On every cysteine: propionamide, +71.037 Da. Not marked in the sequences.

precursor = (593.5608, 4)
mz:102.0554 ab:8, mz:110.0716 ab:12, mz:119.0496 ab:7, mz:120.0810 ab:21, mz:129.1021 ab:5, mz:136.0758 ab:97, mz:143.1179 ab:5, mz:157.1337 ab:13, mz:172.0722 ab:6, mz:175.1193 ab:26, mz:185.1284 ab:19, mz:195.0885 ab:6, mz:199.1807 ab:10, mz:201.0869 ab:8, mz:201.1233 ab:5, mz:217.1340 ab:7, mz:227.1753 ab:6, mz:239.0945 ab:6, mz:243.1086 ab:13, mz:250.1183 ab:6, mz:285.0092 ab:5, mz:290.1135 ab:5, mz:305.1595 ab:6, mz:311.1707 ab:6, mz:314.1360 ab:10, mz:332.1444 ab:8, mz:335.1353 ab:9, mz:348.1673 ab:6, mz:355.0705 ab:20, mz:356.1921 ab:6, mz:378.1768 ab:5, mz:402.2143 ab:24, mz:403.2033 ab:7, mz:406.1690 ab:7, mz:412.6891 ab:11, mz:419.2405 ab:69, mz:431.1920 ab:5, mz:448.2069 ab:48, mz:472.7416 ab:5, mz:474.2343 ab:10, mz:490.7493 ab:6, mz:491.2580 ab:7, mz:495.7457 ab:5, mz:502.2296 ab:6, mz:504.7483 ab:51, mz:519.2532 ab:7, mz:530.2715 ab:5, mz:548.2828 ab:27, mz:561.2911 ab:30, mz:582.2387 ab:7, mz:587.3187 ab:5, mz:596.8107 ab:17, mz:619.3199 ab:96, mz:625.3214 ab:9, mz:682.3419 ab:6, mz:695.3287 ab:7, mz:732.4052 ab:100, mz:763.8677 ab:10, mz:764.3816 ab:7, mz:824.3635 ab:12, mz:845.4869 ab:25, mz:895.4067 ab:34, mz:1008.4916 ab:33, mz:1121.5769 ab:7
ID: GHHYSLEALLAGNYLLAEPFR (very strong)
PTMs: none; Theoretical neutral mass: 2370.2121 Da; Observed mass: 2370.214 Da; Order not shown by the fragments: G1-H2, Y4-S5, P19-F20
Peak labels:
mz:102.0554 ab:8 immonium E, mz:110.0716 ab:12 immonium H, mz:119.0496 ab:7 ?, mz:120.0810 ab:21 immonium F, mz:129.1021 ab:5 ?, mz:136.0758 ab:97 immonium Y, mz:143.1179 ab:5 ?, mz:157.1337 ab:13 int AL-CO, mz:172.0722 ab:6 int GN, mz:175.1193 ab:26 y1, mz:185.1284 ab:19 int AL, mz:195.0885 ab:6 b2, mz:199.1807 ab:10 int LL-CO, mz:201.0869 ab:8 int EA, mz:201.1233 ab:5 int SL, mz:217.1340 ab:7 ?, mz:227.1753 ab:6 int LL, mz:239.0945 ab:6 ?, mz:243.1086 ab:13 int AGN, mz:250.1183 ab:6 ?, mz:285.0092 ab:5 ?, mz:290.1135 ab:5 ?, mz:305.1595 ab:6 y2-NH3, mz:311.1707 ab:6 ?, mz:314.1360 ab:10 b3-H2O, mz:332.1444 ab:8 b3, mz:335.1353 ab:9 int GNY, mz:348.1673 ab:6 b6 2+, mz:355.0705 ab:20 ?, mz:356.1921 ab:6 int LAGN, mz:378.1768 ab:5 ?, mz:402.2143 ab:24 y3-NH3, mz:403.2033 ab:7 ?, mz:406.1690 ab:7 ?, mz:412.6891 ab:11 b7 2+, mz:419.2405 ab:69 y3, mz:431.1920 ab:5 ?, mz:448.2069 ab:48 b8 2+, mz:472.7416 ab:5 ?, mz:474.2343 ab:10 ?, mz:490.7493 ab:6 ?, mz:491.2580 ab:7 ?, mz:495.7457 ab:5 b9-H2O 2+, mz:502.2296 ab:6 ?, mz:504.7483 ab:51 b9 2+, mz:519.2532 ab:7 ?, mz:530.2715 ab:5 y4-H2O, mz:548.2828 ab:27 y4, mz:561.2911 ab:30 b10 2+, mz:582.2387 ab:7 b5, mz:587.3187 ab:5 ?, mz:596.8107 ab:17 b11 2+, mz:619.3199 ab:96 y5, mz:625.3214 ab:9 b12 2+, mz:682.3419 ab:6 b13 2+, mz:695.3287 ab:7 b6, mz:732.4052 ab:100 y6, mz:763.8677 ab:10 b14 2+, mz:764.3816 ab:7 ?, mz:824.3635 ab:12 b7, mz:845.4869 ab:25 y7, mz:895.4067 ab:34 b8, mz:1008.4916 ab:33 b9, mz:1121.5769 ab:7 b10

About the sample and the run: Digest: trypsin. Which instrument? Q Exactive.